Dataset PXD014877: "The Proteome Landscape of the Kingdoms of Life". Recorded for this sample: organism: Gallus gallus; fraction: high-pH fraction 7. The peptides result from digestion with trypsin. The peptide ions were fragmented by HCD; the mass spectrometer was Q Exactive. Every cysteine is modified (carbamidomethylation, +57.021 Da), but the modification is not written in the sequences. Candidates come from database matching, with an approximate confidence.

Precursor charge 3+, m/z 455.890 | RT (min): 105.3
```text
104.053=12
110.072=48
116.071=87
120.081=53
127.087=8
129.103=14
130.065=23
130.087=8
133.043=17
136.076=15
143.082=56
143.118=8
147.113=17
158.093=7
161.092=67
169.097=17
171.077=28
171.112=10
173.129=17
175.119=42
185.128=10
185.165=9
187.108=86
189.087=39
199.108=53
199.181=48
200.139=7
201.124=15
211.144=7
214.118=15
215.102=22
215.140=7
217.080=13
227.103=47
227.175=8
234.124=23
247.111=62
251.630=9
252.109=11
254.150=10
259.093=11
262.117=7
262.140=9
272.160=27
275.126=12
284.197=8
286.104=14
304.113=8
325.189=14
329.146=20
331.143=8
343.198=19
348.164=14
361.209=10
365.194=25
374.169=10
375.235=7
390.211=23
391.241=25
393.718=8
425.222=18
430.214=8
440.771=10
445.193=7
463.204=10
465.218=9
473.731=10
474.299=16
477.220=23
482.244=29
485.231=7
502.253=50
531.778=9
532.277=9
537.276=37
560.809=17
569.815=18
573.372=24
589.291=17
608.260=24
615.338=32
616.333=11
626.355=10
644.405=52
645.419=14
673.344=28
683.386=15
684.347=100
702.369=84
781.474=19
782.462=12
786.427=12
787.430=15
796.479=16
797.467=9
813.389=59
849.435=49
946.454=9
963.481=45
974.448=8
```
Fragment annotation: 175.119 y1, 365.194 y2, 502.253 y3, 251.630 y3^2+, 615.338 y4, 702.369 y5, 849.435 y6, 425.222 y6^2+, 963.481 y7, 482.244 y7^2+, 531.778 y8^2+, 589.291 y9^2+, 189.087 b2, 304.113 b3, 158.093 y1-NH3, 348.164 y2-NH3, 485.231 y3-NH3, 946.454 y7-NH3, 473.731 y7-NH3^2+, 171.077 b2-H2O, 286.104 b3-H2O, 161.092 a2, 329.146 internal DVN, 110.072 imm(H), 120.081 imm(F), 532.277 y8^2+ iso1
Suggested sequence: STDVNFSLHW[+3.9949]R
P(correct): 0.90
Chemical formula: C60H88N18O19
Calculated mass: 1364.6473 Da
Bond coverage: 9 of 10
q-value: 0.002
Protein: Histone PARylation factor 1 (HPF1, A0A8V0Y6A5)
Taxon: Gallus gallus
Residues whose order the peaks leave open: S1-T2